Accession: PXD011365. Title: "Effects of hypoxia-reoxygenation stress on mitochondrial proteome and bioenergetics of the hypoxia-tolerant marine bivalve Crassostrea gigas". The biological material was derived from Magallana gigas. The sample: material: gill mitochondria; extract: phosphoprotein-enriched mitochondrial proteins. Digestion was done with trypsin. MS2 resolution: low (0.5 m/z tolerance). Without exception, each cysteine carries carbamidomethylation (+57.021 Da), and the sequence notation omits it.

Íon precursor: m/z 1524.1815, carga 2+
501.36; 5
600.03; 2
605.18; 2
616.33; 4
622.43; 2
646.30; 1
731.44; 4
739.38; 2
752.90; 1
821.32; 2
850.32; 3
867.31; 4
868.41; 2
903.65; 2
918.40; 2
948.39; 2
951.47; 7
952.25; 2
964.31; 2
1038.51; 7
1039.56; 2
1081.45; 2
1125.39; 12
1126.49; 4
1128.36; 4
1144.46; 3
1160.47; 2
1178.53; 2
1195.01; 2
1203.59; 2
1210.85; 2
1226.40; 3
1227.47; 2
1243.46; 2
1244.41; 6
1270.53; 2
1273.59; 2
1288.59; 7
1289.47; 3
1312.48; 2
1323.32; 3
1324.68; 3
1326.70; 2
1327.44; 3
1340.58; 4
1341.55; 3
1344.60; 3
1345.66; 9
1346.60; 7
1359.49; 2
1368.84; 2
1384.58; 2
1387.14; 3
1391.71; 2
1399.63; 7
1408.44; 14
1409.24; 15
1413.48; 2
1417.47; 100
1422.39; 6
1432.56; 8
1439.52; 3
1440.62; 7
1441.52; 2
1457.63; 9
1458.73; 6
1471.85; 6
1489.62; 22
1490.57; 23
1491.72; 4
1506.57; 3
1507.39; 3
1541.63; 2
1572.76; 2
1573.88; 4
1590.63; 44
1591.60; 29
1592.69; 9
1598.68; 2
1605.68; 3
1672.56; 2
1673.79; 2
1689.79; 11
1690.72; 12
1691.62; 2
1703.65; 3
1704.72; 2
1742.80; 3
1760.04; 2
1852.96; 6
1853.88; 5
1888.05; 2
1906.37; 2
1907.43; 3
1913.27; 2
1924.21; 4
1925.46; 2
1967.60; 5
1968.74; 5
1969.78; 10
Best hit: TLPSQEYFDNYVTGSGYSSGYDDLGGVR [near certain]
PTMs: none
Molecular formula: C134H191N33O49
Intensity explained: 63%
Cleavages seen: 14 of 27
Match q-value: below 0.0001
Precursor neutral mass: 3046.348 Da
Order not shown by the fragments: T1-L2, P3-N10, G20-Y21, L24-R28
Identified fragments:
501.36 y5
616.33 y6
731.44 y7
951.47 y9
1038.51 y10
1125.39 y11
1288.59 y12
1345.66 y13
1432.56 y14
1489.62 y15
1590.63 y16
1689.79 y17
1852.96 y18
1417.47 y26 2+
1457.63 b12
1178.53 b10-NH3
1340.58 b11-H2O
1440.62 b12-NH3
1742.80 b16-NH3
1039.56 y10 13C
1126.49 y11 13C
1289.47 y12 13C
1346.60 y13 13C
1441.52 b12-NH3 13C
1458.73 b12 13C
1490.57 y15 13C
1591.60 y16 13C
1690.72 y17 13C
1853.88 y18 13C